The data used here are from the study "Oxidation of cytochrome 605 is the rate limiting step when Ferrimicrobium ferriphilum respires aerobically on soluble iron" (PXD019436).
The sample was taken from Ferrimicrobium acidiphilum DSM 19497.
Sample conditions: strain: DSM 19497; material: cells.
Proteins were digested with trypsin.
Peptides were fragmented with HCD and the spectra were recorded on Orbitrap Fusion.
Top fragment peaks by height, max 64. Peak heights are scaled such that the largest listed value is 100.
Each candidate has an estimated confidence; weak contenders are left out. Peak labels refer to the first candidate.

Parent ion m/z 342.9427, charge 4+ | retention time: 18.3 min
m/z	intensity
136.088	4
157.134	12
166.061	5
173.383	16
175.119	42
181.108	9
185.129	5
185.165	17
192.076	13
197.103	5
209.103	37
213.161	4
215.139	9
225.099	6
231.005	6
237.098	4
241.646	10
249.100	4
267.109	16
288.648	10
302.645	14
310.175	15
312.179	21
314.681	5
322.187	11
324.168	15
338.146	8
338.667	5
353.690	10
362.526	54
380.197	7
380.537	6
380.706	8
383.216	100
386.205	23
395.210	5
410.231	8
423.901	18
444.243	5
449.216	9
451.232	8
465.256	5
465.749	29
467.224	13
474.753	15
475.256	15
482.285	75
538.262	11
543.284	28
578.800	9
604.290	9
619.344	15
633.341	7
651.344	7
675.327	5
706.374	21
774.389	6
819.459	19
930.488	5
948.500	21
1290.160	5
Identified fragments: 175.119 y1; 312.179 y2; 383.216 y3; 482.285 y4; 241.646 y4(2+); 619.344 y5; 310.175 y5(2+); 706.374 y6; 353.690 y6(2+); 819.459 y7; 410.231 y7(2+); 948.500 y8; 474.753 y8(2+); 543.284 y9(2+); 362.526 y9(3+); 578.800 y10(2+); 386.205 y10(3+); 423.901 y11(3+); 213.161 b2; 444.243 b8(2+); 465.256 y4-NH3; 930.488 y8-H2O; 465.749 y8-H2O(2+); 185.165 a2; 157.134 int(LA-CO); 181.108 int(AH-CO); 185.129 int(LA); 197.103 int(SH-CO); 209.103 int(AH); 225.099 int(SH); 249.100 int(HE-H2O); 267.109 int(HE); 322.187 int(LAH); 324.168 int(SHV); 338.146 int(AHE); 451.232 int(LAHE); 467.224 int(HELS); 475.256 y8(2+) isotope
Suggested sequence: VLAHELSHVAHR
How sure: confident
Mods: none
Molecular formula: C60H97N21O16
Calculated monoisotopic mass: 1367.7422 Da
Share of listed intensity explained: 81%
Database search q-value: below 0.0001
Species: Ferrimicrobium acidiphilum
Observed mass: 1367.742 Da
Termini: one end was not made by the enzyme